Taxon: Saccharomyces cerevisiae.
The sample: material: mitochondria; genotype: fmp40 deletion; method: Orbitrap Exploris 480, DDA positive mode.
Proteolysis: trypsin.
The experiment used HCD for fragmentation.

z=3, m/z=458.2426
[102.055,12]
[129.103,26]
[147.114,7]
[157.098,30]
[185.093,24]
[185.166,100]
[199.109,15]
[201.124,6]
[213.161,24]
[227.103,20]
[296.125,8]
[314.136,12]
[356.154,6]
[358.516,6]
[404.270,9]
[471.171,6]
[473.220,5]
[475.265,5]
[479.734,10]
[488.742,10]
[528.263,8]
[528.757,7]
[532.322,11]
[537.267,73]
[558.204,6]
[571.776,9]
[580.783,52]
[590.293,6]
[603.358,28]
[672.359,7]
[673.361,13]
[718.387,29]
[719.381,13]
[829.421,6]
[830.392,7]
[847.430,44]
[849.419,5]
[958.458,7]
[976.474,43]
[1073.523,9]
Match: VISPEEDAQTRK
Est. probability: 0.99
Mods: none; Chemical formula: C57H97N17O22; Calculated mass: 1371.6994 Da; Intensity explained: 89%; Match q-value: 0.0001; Source protein: Mitochondrial outer membrane protein OM45 (OM45, P16547); Residues: 92-103; Species: Saccharomyces cerevisiae; Observed mass: 1371.706 Da
Marked peaks:
[102.055,12] [imm(E)]
[129.103,26] [y(1)-H2O]
[147.114,7] [y(1)]
[157.098,30] [int(SP-CO)]
[185.093,24] [int(SP)]
[185.166,100] [a(2)]
[199.109,15] [int(PE-CO)]
[201.124,6] [int(IS)]
[213.161,24] [b(2)]
[227.103,20] [int(PE)]
[296.125,8] [int(SPE-H2O)]
[314.136,12] [int(SPE)]
[356.154,6] [unknown]
[358.516,6] [y(9)^3]
[404.270,9] [unknown]
[471.171,6] [int(PEED)]
[473.220,5] [unknown]
[475.265,5] [unknown]
[479.734,10] [y(8)-H2O^2]
[488.742,10] [y(8)^2]
[528.263,8] [y(9)-H2O^2]
[528.757,7] [y(9)-NH3^2]
[532.322,11] [y(4)]
[537.267,73] [y(9)^2]
[558.204,6] [unknown]
[571.776,9] [y(10)-H2O^2]
[580.783,52] [y(10)^2]
[590.293,6] [unknown]
[603.358,28] [y(5)]
[672.359,7] [unknown]
[673.361,13] [unknown]
[718.387,29] [y(6)]
[719.381,13] [unknown]
[829.421,6] [y(7)-H2O]
[830.392,7] [unknown]
[847.430,44] [y(7)]
[849.419,5] [unknown]
[958.458,7] [y(8)-H2O]
[976.474,43] [y(8)]
[1073.523,9] [y(9)]